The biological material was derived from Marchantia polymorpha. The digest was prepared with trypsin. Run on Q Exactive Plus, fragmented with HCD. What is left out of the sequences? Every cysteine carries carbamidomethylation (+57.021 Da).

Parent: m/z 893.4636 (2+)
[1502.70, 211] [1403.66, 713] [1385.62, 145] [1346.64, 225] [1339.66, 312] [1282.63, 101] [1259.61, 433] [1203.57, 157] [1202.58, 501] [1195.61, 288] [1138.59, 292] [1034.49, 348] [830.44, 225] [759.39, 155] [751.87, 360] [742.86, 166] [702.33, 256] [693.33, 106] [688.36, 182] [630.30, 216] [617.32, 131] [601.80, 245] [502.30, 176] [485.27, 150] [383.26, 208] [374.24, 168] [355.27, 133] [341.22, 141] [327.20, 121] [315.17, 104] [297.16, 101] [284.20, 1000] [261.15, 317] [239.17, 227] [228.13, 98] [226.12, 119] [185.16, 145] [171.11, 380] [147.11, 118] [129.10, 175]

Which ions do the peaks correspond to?
y1-H2O at 129.10; y1 at 147.11; b2 at 171.11; int(GPA) at 226.12; int(LN) at 228.13; y2 at 261.15; b3 at 284.20; int(AIVG) at 341.22; a4 at 355.27; y3 at 374.24; b4 at 383.26; y4-NH3 at 485.27; y4 at 502.30; y12^2+ at 601.80; y5 at 617.32; y13^2+ at 630.30; y6 at 688.36; y15-H2O^2+ at 693.33; y15^2+ at 702.33; y16-H2O^2+ at 742.86; y16^2+ at 751.87; y7 at 759.39; y8 at 830.44; y10 at 1034.49; y12-CH4SO at 1138.59; y13-CH4SO at 1195.61; y12 at 1202.58; y13 at 1259.61; y14-CH4SO at 1282.63; y15-CH4SO at 1339.66; y14 at 1346.64; y15 at 1403.66

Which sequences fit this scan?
{"VAIVGSGPAGM[Oxidation]AAADQLNK": 0.99}